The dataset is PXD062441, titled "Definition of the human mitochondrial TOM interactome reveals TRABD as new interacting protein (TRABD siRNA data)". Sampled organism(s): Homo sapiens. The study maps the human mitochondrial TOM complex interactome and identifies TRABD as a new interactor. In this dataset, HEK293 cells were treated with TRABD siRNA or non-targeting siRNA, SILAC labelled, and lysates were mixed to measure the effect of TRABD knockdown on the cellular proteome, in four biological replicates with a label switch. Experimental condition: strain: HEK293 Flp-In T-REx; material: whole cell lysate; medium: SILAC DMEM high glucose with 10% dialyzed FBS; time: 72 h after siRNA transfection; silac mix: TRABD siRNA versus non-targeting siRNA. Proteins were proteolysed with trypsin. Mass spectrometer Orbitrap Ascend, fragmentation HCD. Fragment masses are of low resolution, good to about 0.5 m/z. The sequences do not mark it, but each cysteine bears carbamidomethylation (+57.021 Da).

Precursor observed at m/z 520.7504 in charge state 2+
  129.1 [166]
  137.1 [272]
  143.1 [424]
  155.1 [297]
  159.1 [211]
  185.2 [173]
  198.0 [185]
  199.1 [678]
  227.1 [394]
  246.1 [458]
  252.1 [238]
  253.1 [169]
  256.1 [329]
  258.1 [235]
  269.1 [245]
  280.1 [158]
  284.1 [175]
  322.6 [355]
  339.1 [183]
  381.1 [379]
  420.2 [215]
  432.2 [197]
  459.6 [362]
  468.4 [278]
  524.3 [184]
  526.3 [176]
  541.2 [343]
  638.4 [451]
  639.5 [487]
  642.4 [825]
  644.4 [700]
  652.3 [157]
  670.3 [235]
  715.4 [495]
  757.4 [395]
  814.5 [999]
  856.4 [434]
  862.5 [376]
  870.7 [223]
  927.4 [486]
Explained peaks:
- 155.1: y1 +K[Label:13C(6)15N(2)]
- 284.1: y2 +E
- 381.1: y3 +P
- 541.2: y4 +C
- 670.3: y5 +E
- 856.4: y6 +W
- 927.4: y7 +A
- 185.2: b2 +IA
- 757.4: b6
- 137.1: y1-H2O
- 524.3: y4-NH3
- 652.3: y5-H2O
- 159.1: imm. W
Peptide: IAWECPEK[Label:13C(6)15N(2)]
ID confidence: 0.99
Modifications: a heavy SILAC label on K8; Chemical formula: C40[13C]6H69N9[15N]2O14S; Theoretical neutral mass: 1039.4888 Da; Precursor error: -2.5 ppm; Backbone bonds with an ion: 7 of 7; Source protein: (E3-independent) E2 ubiquitin-conjugating enzyme (UBE2O, Q9C0C9); Position in protein: 366-373; Organism: Homo sapiens; Observed mass: 1039.486 Da